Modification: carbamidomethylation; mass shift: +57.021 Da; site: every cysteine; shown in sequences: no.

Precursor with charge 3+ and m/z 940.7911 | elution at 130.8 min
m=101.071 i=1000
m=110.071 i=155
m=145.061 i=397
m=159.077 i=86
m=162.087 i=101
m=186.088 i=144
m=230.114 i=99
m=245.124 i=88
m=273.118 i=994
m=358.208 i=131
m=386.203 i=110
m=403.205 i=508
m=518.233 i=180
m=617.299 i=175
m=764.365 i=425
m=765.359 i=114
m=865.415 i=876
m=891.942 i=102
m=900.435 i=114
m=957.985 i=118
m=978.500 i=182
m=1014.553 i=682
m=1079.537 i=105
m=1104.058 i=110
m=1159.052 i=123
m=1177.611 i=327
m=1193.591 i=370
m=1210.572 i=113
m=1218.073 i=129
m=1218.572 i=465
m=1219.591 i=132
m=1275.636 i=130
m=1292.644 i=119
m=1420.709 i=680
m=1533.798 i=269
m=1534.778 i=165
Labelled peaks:
  403.21 y3 +NNR
  518.23 y4 +D
  617.30 y5 +V
  764.37 y6 +F
  865.42 y7 +T
  978.50 y8 +I
  1079.54 y9 +T
  1193.59 y10 +N
  1292.64 y11 +V
  1420.71 y13 +GA
  1533.80 y14 +L
  1218.07 y21++
  145.06 b2 +SG
  273.12 b3 +Q
  386.20 b4 +I
  1275.64 y11-NH3
  1159.05 y20-NH3++
  245.12 a3
  358.21 a4
  186.09 internal GQ
  230.11 internal TQ
  101.07 immonium Q
  110.07 immonium H
Match: SGQITQEYDQHLGAVNTITFVDNNR - 99%
Monoisotopic mass: 2819.3474 Da | Cleavages seen: 14 of 24 | Neutral mass: 2819.351 Da | Order taken from the database: S1-G2, T5-H11, G13-A14, N23-R25

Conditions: The peptides result from digestion with trypsin. Data acquired on Q Exactive.